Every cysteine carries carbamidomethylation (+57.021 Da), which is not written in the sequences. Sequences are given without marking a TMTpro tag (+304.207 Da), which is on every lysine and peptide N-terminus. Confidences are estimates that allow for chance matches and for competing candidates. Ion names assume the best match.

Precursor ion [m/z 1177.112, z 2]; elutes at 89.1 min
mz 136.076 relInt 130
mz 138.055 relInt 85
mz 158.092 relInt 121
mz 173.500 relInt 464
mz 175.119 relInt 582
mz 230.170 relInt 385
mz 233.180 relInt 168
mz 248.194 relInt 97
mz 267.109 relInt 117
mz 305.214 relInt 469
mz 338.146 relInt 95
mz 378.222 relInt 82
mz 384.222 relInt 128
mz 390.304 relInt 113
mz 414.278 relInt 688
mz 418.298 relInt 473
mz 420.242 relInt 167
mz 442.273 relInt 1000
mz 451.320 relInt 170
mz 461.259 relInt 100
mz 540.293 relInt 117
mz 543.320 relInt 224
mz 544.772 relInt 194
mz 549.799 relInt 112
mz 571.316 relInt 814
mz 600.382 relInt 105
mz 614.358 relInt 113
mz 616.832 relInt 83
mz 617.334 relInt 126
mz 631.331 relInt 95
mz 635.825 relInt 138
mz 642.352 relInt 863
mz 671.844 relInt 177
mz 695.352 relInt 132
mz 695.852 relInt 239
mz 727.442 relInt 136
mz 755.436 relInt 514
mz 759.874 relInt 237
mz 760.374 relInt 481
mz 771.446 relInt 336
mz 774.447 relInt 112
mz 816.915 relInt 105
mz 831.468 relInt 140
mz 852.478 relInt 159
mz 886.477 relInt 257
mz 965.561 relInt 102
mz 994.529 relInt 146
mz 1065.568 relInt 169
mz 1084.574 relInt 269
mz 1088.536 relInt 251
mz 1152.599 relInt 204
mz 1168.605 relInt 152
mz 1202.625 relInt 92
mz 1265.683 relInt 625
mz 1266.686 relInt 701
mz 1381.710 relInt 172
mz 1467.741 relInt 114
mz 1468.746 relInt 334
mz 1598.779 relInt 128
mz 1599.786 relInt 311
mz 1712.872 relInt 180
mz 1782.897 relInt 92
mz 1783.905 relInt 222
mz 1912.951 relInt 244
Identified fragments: y1 +R 175.119; y5 600.382; y7 +SS 774.447; y8 +G 831.468; y9 +Y 994.529; y10 +A 1065.568; y11 +S 1152.599; y12 +L 1265.683; y14 +SD 1467.741; y15 +M 1598.779; y17 +AL 1782.897; b1 +H 442.273; b2 +E 571.316; b3 +A 642.352; b4 +L 755.436; b5 +M 886.477; b7 +SD 1088.536; y1-NH3 158.092; b9-H2O^2+ 635.825; a1 414.278; a2 543.320; a3 614.358; a4 727.442; parent-NH3^2+ 1168.605; Imm-Y 136.076; intact tag 305.214; y12 13C 1266.686
Hits:
1. HEALMSDLSAYGSSIQALR [0.99]
Theoretical neutral mass: 2352.2068 Da; Matched intensity: 56%; Bond coverage: 13 of 18; Residues the ladder does not order: S6-D7, I15-L18

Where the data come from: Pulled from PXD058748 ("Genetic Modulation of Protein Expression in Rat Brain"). Taxonomy: Rattus norvegicus. Conditions of this sample: material: whole brain. The digest was prepared with trypsin. Instrument used: Orbitrap Fusion. Fragmentation used: HCD.